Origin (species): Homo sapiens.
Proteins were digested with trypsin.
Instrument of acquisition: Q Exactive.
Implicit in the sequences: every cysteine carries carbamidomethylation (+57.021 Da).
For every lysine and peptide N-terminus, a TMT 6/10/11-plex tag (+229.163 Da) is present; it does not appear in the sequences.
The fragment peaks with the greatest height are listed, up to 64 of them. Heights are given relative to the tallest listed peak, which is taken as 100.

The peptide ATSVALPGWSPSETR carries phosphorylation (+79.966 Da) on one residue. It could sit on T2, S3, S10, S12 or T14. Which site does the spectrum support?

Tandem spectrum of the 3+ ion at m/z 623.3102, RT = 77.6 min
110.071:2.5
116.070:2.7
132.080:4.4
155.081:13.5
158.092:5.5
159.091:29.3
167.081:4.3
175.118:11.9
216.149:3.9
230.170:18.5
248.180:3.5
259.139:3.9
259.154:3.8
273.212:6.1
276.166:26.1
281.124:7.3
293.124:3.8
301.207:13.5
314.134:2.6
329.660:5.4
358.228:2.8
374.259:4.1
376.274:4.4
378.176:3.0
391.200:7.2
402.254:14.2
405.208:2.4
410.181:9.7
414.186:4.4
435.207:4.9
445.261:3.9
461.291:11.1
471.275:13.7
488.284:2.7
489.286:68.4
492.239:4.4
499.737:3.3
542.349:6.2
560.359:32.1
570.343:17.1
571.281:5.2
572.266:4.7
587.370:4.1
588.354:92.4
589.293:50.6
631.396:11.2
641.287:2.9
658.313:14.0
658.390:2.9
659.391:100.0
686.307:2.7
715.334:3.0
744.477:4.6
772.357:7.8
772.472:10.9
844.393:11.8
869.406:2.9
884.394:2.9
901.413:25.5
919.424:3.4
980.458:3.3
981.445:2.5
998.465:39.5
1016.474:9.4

y4 at 492.239 and y5 at 589.293 can be explained by S10 but not by S12. S10, not T14, is consistent with y2 at 276.166, y4 at 492.239 and y5 at 589.293. The ions b3 at 489.286, b4 at 588.354 and b5 at 659.391 fit S10 and not S3. The location is S10: ATSVALPGWS[Phospho]PSETR.

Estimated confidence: 99%
Explained peaks: internal PG = 155.081, y1-NH3 = 158.092, imm. W = 159.091, y1 = 175.118, cleaved tag = 230.170, y2-NH3 = 259.139, a1 = 273.212, y2 = 276.166, b1 = 301.207, internal PSE = 314.134, y6-H3PO4^2 = 329.660, a2 = 374.259, b2 = 402.254, y3 = 405.208, a3 = 461.291, b3-H2O = 471.275, b3 = 489.286, y4 = 492.239, y9-H3PO4^2 = 499.737, a4 = 560.359, b4-H2O = 570.343, y5-H2O = 571.281, y5-NH3 = 572.266, b4 = 588.354, y5 = 589.293, a5 = 631.396, y6-H3PO4 = 658.313, b5 = 659.391, a6 = 744.477, b6 = 772.472, y7-H3PO4 = 844.393, y8-H3PO4 = 901.413, y9-H3PO4 = 998.465